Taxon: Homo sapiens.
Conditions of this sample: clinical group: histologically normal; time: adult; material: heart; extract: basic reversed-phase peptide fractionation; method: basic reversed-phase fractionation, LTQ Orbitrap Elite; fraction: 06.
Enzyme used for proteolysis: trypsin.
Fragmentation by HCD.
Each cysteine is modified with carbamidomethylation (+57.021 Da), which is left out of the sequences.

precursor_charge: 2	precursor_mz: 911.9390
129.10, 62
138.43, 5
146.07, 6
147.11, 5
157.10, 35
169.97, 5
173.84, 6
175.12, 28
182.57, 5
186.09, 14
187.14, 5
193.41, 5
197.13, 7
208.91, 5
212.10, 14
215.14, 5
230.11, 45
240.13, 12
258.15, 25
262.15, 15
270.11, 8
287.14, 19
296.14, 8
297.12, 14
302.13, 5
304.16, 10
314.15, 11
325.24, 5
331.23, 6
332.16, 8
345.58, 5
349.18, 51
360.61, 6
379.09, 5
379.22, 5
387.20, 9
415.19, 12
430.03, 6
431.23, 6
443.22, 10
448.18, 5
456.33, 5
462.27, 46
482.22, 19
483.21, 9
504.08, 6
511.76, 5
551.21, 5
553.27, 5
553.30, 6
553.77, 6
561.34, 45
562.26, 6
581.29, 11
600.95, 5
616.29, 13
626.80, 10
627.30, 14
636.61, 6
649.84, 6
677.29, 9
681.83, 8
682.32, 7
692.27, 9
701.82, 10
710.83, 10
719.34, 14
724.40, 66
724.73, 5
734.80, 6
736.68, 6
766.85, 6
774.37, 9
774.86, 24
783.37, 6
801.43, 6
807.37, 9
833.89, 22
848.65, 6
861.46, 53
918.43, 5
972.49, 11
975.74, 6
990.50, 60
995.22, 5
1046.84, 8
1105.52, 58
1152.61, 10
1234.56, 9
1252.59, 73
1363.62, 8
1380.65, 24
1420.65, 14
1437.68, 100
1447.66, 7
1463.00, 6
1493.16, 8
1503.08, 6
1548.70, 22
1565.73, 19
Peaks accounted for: 1437.68 = y_12; 1252.59 = y_10; 724.40 = y_6; 129.10 = a_1; 990.50 = y_8; 1105.52 = y_9; 861.46 = y_7; 349.18 = y_3; 462.27 = y_4; 230.11 = int(TQ); 561.34 = y_5; 157.10 = b_1; 175.12 = y_1; 258.15 = b_2; 774.86 = y_13-NH3^2; 1380.65 = y_11; 1548.70 = y_13-NH3; 833.89 = y_14^2; 1565.73 = y_13; 287.14 = int(TQG); 262.15 = y_2; 212.10 = int(TQ-H2O); 1420.65 = y_12-NH3; 627.30 = y_10^2 iso1; 186.09 = int(QG); 719.34 = y_12^2; 240.13 = b_2-H2O; 415.19 = int(TQGQ); 314.15 = int(QGQ); 972.49 = y_8-H2O; 626.80 = y_10^2; 443.22 = b_4; 710.83 = y_12-NH3^2; 774.37 = y_13-H2O^2; 332.16 = y_3-NH3; 1363.62 = y_11-NH3; 681.83 = y_11-H2O^2; 682.32 = y_11-NH3^2; 431.23 = y_7^2; 783.37 = y_13^2; 553.77 = y_9^2 iso1; 553.27 = y_9^2; 448.18 = int(GQFD)
Top hit: [+43.0058]-ITQGQFDEHYVLSSR
How sure: 0.99
Theoretical neutral mass: 1821.8646 Da | Explained intensity: 74% | Cleavages seen: 14 of 14 | From protein: Creatine kinase S-type, mitochondrial (CKMT2, P17540) | Position in protein: 150-164 | Observed mass: 1821.863 Da | Residues whose order the peaks leave open: none